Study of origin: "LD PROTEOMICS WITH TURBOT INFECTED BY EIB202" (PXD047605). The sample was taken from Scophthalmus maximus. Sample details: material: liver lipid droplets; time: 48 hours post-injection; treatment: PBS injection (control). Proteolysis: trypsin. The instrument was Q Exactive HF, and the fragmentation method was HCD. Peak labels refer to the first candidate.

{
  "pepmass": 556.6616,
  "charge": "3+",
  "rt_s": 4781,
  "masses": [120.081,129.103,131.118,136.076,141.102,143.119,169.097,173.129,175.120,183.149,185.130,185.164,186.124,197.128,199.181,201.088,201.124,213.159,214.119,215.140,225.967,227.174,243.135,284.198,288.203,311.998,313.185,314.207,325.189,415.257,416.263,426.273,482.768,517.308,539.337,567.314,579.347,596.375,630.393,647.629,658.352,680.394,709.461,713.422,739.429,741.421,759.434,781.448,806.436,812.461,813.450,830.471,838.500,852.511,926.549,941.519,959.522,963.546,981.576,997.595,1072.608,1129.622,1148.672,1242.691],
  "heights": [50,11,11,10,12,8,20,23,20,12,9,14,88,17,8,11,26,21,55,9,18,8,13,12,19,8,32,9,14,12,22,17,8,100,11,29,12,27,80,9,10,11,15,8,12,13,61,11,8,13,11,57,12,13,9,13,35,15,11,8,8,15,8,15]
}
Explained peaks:
  175.120 y(1) +R
  288.203 y(2) +L
  416.263 y(3) +Q
  517.308 y(4) +T
  630.393 y(5) +L
  759.434 y(6) +E
  830.471 y(7) +A
  959.522 y(8) +E
  1072.608 y(9) +L
  1129.622 y(10) +G
  1242.691 y(11) +L
  214.119 b(2) +NV
  313.185 b(3) +V
  426.273 b(4) +L
  596.375 b(6) +LG
  709.461 b(7) +L
  838.500 b(8) +E
  741.421 y(6)-H2O
  812.461 y(7)-H2O
  813.450 y(7)-NH3
  941.519 y(8)-H2O
  579.347 b(6)-NH3
  186.124 a(2)
  185.164 internal-VL-CO
  197.128 internal-LT-H2O
  199.181 internal-LL-CO
  201.088 internal-EA
  213.159 internal-VL
  215.140 internal-LT
  227.174 internal-LL
  243.135 internal-LE
  284.198 internal-LLG
Likeliest peptide: NVVLLGLEAELTQLR (prob. 99%)
Molecular formula: C74H130N20O23 | Theoretical neutral mass: 1666.9618 Da | Matched intensity: 66% | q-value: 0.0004 | Cleavage: one end was not made by the enzyme | Residues whose order the peaks leave open: N1-V2